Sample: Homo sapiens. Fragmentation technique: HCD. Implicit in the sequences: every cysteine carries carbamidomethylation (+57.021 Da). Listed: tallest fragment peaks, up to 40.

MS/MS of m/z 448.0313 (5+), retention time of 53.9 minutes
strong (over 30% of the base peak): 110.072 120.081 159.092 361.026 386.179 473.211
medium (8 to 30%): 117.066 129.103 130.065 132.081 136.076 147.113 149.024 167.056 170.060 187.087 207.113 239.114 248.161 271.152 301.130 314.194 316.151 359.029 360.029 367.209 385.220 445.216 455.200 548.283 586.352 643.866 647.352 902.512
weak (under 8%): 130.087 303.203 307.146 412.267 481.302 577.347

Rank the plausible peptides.
1) RNDSWGSFDLRAAIVYHTK - 99%

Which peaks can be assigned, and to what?
147.113 y1 +K, 248.161 y2 +T, 385.220 y3 +H, 548.283 y4 +Y, 647.352 y5 +V, 902.512 y8 +AAI, 586.352 y10++ +LR, 643.866 y11++ +D, 271.152 b2 +RN, 386.179 b3 +D, 473.211 b4 +S, 129.103 y1-H2O, 130.087 y1-NH3, 367.209 y3-H2O, 577.347 y10-H2O++, 455.200 b4-H2O, 445.216 a4, 239.114 internal-HT, 301.130 internal-YH, 412.267 internal-LRAA, 110.072 imm H, 120.081 imm F, 136.076 imm Y, 159.092 imm W

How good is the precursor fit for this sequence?
The mass error is +0.7 ppm, as the calculated m/z is 448.0310.